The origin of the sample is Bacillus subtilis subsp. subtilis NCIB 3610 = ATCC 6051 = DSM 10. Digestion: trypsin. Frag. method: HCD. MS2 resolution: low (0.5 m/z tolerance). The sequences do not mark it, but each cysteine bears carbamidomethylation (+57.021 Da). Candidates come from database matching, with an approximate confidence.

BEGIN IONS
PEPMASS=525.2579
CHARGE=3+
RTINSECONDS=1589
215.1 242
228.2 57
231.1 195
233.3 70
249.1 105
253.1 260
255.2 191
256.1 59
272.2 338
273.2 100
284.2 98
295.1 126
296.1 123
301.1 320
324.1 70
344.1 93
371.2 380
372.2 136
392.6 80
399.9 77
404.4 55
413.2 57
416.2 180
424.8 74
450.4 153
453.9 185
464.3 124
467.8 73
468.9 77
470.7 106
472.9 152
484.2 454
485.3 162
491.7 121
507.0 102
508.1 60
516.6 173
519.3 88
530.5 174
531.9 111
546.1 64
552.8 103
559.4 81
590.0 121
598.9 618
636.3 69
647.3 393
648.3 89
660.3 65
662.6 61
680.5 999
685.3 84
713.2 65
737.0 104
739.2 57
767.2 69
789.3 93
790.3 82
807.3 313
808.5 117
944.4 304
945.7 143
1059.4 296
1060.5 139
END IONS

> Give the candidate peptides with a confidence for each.
TLYHDHCYIVPR
Certainty: 99%

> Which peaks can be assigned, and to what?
[(215.1, "b2"), (272.2, "y2"), (324.1, "y5^2+"), (371.2, "y3"), (372.2, "y3 isotope"), (404.4, "y6^2+"), (453.9, "y10^3+"), (472.9, "y7^2+"), (484.2, "y4"), (485.3, "y4 isotope"), (491.7, "y11^3+"), (519.3, "p-H2O^3+"), (530.5, "y8^2+"), (546.1, "b8^2+"), (598.9, "y9^2+"), (647.3, "y5"), (648.3, "y5 isotope"), (680.5, "y10^2+"), (737.0, "y11^2+"), (767.2, "b6"), (807.3, "y6"), (808.5, "y6 isotope"), (944.4, "y7"), (1059.4, "y8"), (1060.5, "y8 isotope")]